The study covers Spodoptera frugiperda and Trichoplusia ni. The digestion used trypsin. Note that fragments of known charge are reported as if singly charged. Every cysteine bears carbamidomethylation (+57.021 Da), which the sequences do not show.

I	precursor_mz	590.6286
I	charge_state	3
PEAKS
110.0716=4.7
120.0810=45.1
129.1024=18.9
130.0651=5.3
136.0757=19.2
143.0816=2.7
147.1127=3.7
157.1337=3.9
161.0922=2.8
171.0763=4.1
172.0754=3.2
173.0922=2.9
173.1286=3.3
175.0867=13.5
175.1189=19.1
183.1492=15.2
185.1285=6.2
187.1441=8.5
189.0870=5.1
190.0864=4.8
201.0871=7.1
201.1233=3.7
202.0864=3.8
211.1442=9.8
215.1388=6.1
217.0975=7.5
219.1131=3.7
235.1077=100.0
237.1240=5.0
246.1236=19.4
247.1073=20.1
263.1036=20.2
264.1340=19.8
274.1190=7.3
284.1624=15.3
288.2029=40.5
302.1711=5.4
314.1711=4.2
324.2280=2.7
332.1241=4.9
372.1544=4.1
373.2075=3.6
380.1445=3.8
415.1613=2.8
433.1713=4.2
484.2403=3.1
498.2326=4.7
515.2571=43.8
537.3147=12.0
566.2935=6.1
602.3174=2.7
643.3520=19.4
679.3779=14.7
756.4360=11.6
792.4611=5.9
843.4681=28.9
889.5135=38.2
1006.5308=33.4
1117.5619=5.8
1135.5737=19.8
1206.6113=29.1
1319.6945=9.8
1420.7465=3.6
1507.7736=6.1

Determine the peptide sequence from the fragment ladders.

The precursor's neutral mass is 1768.864 Da, given m/z 590.6286 and charge 3+.

We read the y series from the C-terminus, starting from water plus a proton (19.018):
y1 175.1189: +156.1011 = R
y? 515.2571: +340.1382 = a gap, left open
y? 643.3520: +128.0949 = K
y? 756.4360: +113.0840 = L/I
y? 843.4681: +87.0321 = S
y? 1006.5308: +163.0627 = Y
y? 1135.5737: +129.0429 = E
y? 1206.6113: +71.0376 = A
y? 1319.6945: +113.0832 = L/I
y? 1420.7465: +101.0520 = T
y? 1507.7736: +87.0271 = S
How far from the last y ion to MH+? 262.10 = a mass that would fit D + F, or M + M

Partial sequence: {262.10}STLAEYSLK{340.1382}R. L stands for leucine or isoleucine, which have the same mass.

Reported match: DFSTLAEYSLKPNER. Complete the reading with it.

262.10: DF, 262.095 by calculation
340.1382: PNE, 340.138 by calculation
Peptide mass: 1768.863 Da (calculated).

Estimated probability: 99%
Peak identities: y1 +R 175.1189 | y4 +PNE 515.2571 | y5 +K 643.3520 | y6 +L 756.4360 | y7 +S 843.4681 | y8 +Y 1006.5308 | y9 +E 1135.5737 | y10 +A 1206.6113 | y11 +L 1319.6945 | y12 +T 1420.7465 | y13 +S 1507.7736 | b2 +DF 263.1036 | y4-NH3 498.2326 | y9-H2O 1117.5619 | b3-H2O 332.1241 | b4-H2O 433.1713 | a2 235.1077 | int. LA-CO 157.1337 | int. ST-CO 161.0922 | int. ST-H2O 171.0763 | int. AE-CO 173.0922 | int. SL-CO 173.1286 | int. LA 185.1285 | int. TL-CO 187.1441 | int. ST 189.0870 | int. AE 201.0871 | int. SL 201.1233 | int. TL 215.1388 | int. STL-H2O 284.1624 | int. STL 302.1711 | int. LAE 314.1711 | int. STLA 373.2075 | int. EYS 380.1445 | imm. F 120.0810 | imm. Y 136.0757